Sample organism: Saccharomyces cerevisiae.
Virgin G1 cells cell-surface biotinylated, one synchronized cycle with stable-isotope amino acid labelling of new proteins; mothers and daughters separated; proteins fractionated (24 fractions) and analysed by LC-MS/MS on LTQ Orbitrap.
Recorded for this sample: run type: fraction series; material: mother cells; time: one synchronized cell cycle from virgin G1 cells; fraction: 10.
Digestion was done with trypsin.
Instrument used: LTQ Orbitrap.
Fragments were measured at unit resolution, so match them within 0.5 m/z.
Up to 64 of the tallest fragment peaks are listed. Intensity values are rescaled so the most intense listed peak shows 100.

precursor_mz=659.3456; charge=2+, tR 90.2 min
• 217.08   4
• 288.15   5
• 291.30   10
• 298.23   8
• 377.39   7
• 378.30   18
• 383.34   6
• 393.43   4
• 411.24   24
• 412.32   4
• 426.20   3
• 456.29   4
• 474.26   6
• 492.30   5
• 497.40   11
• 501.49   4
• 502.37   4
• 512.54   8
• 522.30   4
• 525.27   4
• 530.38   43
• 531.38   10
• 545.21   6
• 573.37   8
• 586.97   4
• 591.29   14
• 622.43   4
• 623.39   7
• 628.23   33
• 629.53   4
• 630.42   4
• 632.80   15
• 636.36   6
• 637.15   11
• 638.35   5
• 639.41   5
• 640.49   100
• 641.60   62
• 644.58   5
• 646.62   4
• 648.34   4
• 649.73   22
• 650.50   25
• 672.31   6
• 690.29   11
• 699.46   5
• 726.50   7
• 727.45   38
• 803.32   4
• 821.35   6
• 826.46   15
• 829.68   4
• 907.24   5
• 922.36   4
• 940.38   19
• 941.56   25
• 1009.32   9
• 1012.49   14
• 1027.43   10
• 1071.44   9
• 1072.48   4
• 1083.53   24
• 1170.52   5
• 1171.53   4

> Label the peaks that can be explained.
217.08 b2-H2O, 288.15 b3-H2O, 474.26 b5-H2O, 492.30 b5, 497.40 y5, 573.37 b6-H2O, 591.29 b6, 628.23 y6, 650.50 precursor-H2O++, 672.31 b7-H2O, 690.29 b7, 727.45 y7, 803.32 b8-H2O, 821.35 b8, 826.46 y8, 941.56 y9, 1012.49 y10, 1083.53 y11, 1170.52 y12, 1171.53 y12 M+1

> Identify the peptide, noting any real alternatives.
FSAADVVMLSGSK(+6.02), high